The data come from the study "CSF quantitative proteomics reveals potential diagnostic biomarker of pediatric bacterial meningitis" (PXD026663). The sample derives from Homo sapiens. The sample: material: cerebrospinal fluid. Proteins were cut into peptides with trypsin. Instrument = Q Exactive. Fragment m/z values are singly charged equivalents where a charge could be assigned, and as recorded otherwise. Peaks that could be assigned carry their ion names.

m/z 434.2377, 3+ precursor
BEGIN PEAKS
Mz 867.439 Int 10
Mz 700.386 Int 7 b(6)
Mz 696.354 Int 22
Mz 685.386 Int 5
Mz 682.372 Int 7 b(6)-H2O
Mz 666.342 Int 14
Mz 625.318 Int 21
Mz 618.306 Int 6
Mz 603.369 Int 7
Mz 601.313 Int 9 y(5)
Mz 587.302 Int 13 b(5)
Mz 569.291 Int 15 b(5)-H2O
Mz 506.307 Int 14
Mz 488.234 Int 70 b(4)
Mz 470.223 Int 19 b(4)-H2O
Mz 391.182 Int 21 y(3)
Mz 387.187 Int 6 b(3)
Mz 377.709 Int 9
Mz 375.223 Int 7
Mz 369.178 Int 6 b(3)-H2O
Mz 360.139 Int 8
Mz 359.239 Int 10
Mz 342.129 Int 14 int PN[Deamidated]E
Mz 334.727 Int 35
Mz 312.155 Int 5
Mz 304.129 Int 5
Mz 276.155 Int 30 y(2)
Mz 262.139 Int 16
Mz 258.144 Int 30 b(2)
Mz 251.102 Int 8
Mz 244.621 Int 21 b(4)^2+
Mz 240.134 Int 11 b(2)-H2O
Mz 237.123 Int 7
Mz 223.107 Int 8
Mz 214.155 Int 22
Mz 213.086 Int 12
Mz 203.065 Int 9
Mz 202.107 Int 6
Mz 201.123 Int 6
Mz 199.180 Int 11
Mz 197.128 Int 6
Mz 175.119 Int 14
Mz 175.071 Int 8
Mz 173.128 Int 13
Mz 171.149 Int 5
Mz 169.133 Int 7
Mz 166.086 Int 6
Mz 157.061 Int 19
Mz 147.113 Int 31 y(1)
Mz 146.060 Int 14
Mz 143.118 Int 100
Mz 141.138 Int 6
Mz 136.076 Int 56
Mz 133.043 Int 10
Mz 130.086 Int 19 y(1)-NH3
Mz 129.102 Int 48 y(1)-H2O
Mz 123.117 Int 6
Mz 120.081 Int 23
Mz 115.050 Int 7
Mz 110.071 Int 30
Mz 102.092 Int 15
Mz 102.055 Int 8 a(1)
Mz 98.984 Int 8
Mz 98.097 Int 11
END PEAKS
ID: EKETVIIPN[Deamidated]EK 0.99
Monoisotopic mass: 1299.6922 Da | Mass error: -0.7 ppm | Matched intensity: 37% | Backbone bonds with an ion: 8 of 10 | Source protein: Mimecan (OGN, P20774) | Protein's organism: Homo sapiens | Neutral mass: 1299.691 Da